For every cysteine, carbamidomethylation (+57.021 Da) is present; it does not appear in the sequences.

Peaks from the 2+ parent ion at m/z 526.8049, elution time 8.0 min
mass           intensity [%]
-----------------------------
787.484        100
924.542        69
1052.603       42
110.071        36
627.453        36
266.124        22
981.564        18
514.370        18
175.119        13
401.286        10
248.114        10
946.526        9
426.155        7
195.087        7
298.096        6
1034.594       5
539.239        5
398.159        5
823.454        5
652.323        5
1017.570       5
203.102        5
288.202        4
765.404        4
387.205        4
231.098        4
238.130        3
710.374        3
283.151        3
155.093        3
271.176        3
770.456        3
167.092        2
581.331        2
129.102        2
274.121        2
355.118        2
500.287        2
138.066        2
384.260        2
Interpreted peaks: 175.119 y1 +R, 288.202 y2 +L, 401.286 y3 +L, 514.370 y4 +L, 627.453 y5 +L, 787.484 y6 +C, 924.542 y7 +H, 981.564 y8 +G, 266.124 b3 +AGH, 426.155 b4 +C, 539.239 b5 +L, 652.323 b6 +L, 765.404 b7 +L, 271.176 y2-NH3, 384.260 y3-NH3, 770.456 y6-NH3, 248.114 b3-H2O, 238.130 a3, 398.159 a4, 1052.603 precursor, 167.092 GH-CO internal, 195.087 GH internal, 274.121 CL internal, 298.096 HC internal, 355.118 GHC internal, 387.205 CLL internal, 500.287 CLLL internal, 110.071 imm. H
Rank 1: AGHCLLLLR (confident, 99%)
Modifications: only the fixed ones
Molecular formula: C46H81N15O11S
Calculated mass: 1051.5961 Da
Matched intensity: 90%
Neutral mass: 1051.595 Da

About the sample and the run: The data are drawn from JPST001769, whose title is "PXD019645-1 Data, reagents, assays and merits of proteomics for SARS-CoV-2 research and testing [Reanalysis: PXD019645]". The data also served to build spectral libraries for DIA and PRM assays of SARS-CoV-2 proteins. The digestion used trypsin. Spectra were acquired on Orbitrap Fusion Lumos.